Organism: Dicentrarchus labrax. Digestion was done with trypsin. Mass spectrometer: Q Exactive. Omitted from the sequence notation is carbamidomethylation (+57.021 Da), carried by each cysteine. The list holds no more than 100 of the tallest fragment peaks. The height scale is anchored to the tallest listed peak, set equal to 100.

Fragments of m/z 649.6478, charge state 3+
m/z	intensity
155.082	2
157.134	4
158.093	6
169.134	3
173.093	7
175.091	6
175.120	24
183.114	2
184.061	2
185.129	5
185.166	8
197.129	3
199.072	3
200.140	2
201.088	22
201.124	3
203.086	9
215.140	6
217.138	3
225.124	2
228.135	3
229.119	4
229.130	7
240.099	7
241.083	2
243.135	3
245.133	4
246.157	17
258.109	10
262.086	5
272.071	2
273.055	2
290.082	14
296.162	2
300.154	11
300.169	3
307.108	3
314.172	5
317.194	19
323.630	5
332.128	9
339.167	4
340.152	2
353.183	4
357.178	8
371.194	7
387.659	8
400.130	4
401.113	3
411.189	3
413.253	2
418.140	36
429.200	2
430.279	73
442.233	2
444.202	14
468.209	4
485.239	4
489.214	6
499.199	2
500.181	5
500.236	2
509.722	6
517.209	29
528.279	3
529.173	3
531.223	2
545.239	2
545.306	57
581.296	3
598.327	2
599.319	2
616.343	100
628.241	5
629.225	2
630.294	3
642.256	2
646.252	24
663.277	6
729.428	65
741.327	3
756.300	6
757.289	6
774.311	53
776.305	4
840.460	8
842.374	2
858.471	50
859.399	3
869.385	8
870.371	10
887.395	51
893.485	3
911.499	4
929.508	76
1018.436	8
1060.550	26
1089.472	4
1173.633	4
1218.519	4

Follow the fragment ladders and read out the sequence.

Given a precursor m/z of 649.6478 and a charge of 3+, the neutral mass equals 1945.922 Da.

y series, read from the C-terminus, starting from water plus a proton (19.018):
y1 175.120: +156.102 = R
y2 246.157: +71.037 = A
y3 317.194: +71.037 = A
y4 430.279: +113.085 = L/I
y5 545.306: +115.027 = D
y6 616.343: +71.037 = A
y7 729.428: +113.085 = L/I
y8 858.471: +129.043 = E
y9 929.508: +71.037 = A
y10 1060.550: +131.042 = M
y11 1173.633: +113.083 = L/I
What is left from the last y ion to MH+: 773.30 = a gap, not read here

Take a proton (1.007) as the start and read the b series from the N-terminus:
b2 290.082: +289.075 = a gap that may be C(+57.02) + E (this step gives no order)
b3 418.140: +128.058 = Q
b4 517.209: +99.069 = V
b5 646.252: +129.043 = E
b6 774.311: +128.059 = Q
b7 887.395: +113.084 = L/I
b8 1018.436: +131.041 = M
b9 1089.472: +71.036 = A
b10 1218.519: +129.047 = E

Partial sequence: [gap 289.075]QVEQLMAELADLAAR. Mass does not tell L from I, so L stands for either.

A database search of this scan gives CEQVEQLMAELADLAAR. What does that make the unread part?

C[Carbamidomethyl]E accounts for the 289.075 gap (calc. 289.073).
Total: 1945.924 Da calculated, 1945.922 Da from the precursor.

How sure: 99%
Fragment matches: 157.134 -> LA-CO internal, 158.093 -> y1-NH3, 173.093 -> AE-CO internal, 175.091 -> MA-CO internal, 175.120 -> y1, 185.129 -> LA internal, 200.140 -> QV-CO internal, 201.088 -> AE internal, 201.124 -> VE-CO internal, 203.086 -> MA internal, 215.140 -> EL-CO internal, 217.138 -> LM-CO internal, 225.124 -> EL-H2O internal, 228.135 -> QV internal, 229.119 -> VE internal, 229.130 -> y2-NH3, 240.099 -> EQ-H2O internal, 243.135 -> EL internal, 245.133 -> LM internal, 246.157 -> y2, 258.109 -> EQ internal, 262.086 -> a2, 272.071 -> b2-H2O, 290.082 -> b2, 296.162 -> AEL-H2O internal, 300.154 -> LAD internal, 300.169 -> y3-NH3, 314.172 -> AEL internal, 317.194 -> y3, 332.128 -> MAE internal, 339.167 -> EQV-H2O internal, 353.183 -> EQL-H2O internal, 357.178 -> EQV internal, 371.194 -> EQL internal, 400.130 -> b3-H2O, 401.113 -> b3-NH3, 413.253 -> y4-NH3, 418.140 -> b3, 429.200 -> ELAD internal, 430.279 -> y4, 485.239 -> QVEQ internal, 489.214 -> a4, 499.199 -> b4-H2O, 500.181 -> b4-NH3, 517.209 -> b4, 528.279 -> y5-NH3, 545.306 -> y5, 598.327 -> y6-H2O, 599.319 -> y6-NH3, 616.343 -> y6, 628.241 -> b5-H2O, 629.225 -> b5-NH3, 646.252 -> b5, 729.428 -> y7, 756.300 -> b6-H2O, 757.289 -> b6-NH3, 774.311 -> b6, 840.460 -> y8-H2O, 858.471 -> y8, 859.399 -> a7, 869.385 -> b7-H2O, 870.371 -> b7-NH3, 887.395 -> b7, 911.499 -> y9-H2O, 929.508 -> y9, 1018.436 -> b8, 1060.550 -> y10, 1089.472 -> b9, 1173.633 -> y11, 1218.519 -> b10